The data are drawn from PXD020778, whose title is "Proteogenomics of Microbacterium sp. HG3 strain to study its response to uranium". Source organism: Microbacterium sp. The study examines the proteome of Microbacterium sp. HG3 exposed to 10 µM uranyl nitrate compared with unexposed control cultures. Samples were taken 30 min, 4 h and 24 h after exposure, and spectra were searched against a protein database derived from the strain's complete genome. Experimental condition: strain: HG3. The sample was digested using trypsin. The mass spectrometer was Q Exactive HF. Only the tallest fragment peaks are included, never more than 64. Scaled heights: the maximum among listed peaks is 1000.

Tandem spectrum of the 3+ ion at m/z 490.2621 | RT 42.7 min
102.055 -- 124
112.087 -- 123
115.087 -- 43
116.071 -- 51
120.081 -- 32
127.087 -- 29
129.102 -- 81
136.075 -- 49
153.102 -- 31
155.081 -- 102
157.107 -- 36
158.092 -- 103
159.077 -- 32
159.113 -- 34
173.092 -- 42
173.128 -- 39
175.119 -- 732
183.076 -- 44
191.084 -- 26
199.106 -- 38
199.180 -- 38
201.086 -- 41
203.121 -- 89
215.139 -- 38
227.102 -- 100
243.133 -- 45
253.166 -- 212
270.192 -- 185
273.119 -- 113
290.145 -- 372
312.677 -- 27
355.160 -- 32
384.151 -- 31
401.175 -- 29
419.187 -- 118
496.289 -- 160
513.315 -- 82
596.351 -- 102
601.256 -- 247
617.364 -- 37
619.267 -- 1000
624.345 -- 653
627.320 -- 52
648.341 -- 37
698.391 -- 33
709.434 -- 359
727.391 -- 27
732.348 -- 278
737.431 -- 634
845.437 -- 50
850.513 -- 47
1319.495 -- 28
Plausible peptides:
* LRPEQLIEAEDR [99%]
Mods: none | Elemental formula: C62H105N19O22 | Precursor error: -2.5 ppm | Neutral mass: 1467.764 Da
Labelled peaks:
175.119 → y1
290.145 → y2
419.187 → y3
619.267 → y5
732.348 → y6
845.437 → y7
270.192 → b2
496.289 → b4
624.345 → b5
312.677 → b5^2
737.431 → b6
850.513 → b7
157.107 → y1-H2O
158.092 → y1-NH3
273.119 → y2-NH3
401.175 → y3-H2O
601.256 → y5-H2O
253.166 → b2-NH3
127.087 → b2-NH3^2
596.351 → a5
709.434 → a6
173.092 → int(EA-CO)
183.076 → int(EA-H2O)
199.106 → int(PE-CO)
201.086 → int(EA)
215.139 → int(IE-CO)
227.102 → int(PE)
243.133 → int(IE)
355.160 → int(PEQ)
102.055 → imm(E)
112.087 → imm(R-NH3)